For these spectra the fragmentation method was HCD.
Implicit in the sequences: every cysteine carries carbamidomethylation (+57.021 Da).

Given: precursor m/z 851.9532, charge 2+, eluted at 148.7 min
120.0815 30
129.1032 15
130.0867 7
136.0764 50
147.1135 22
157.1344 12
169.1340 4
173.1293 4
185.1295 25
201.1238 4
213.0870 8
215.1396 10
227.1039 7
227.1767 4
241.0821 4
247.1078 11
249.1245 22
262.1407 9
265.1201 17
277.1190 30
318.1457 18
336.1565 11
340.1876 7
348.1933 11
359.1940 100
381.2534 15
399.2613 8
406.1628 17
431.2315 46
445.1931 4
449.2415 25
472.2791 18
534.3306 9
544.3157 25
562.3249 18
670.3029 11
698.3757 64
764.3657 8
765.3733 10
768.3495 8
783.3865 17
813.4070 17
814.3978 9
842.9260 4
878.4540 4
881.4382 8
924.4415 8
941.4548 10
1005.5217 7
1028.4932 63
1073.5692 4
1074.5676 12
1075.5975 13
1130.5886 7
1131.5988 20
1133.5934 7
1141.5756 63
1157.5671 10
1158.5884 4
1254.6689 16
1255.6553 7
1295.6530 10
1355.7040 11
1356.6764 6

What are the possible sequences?
IAYTILSQDPELPDK [99%]

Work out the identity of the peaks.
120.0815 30 ?
129.1032 15 y1-H2O
130.0867 7 y1-NH3
136.0764 50 Y immonium
147.1135 22 y1
157.1344 12 a2
169.1340 4 ?
173.1293 4 internal LS-CO
185.1295 25 b2
201.1238 4 internal LS
213.0870 8 internal DP
215.1396 10 internal TI
227.1039 7 internal PE
227.1767 4 internal IL
241.0821 4 ?
247.1078 11 internal YT-H2O
249.1245 22 ?
262.1407 9 y2
265.1201 17 internal YT
277.1190 30 ?
318.1457 18 internal AYT-H2O
336.1565 11 internal AYT
340.1876 7 internal PEL
348.1933 11 b3
359.1940 100 y3
381.2534 15 ?
399.2613 8 ?
406.1628 17 ?
431.2315 46 b4-H2O
445.1931 4 ?
449.2415 25 b4
472.2791 18 y4
534.3306 9 a5
544.3157 25 b5-H2O
562.3249 18 b5
670.3029 11 ?
698.3757 64 y6
764.3657 8 ?
765.3733 10 ?
768.3495 8 ?
783.3865 17 ?
813.4070 17 y7
814.3978 9 ?
842.9260 4 ?
878.4540 4 ?
881.4382 8 ?
924.4415 8 y8-NH3
941.4548 10 y8
1005.5217 7 b9
1028.4932 63 y9
1073.5692 4 ?
1074.5676 12 ?
1075.5975 13 ?
1130.5886 7 ?
1131.5988 20 ?
1133.5934 7 ?
1141.5756 63 y10
1157.5671 10 ?
1158.5884 4 ?
1254.6689 16 y11
1255.6553 7 ?
1295.6530 10 ?
1355.7040 11 y12
1356.6764 6 ?

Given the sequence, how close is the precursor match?
Since the calculated m/z is 851.9485, the error works out to +5.5 ppm.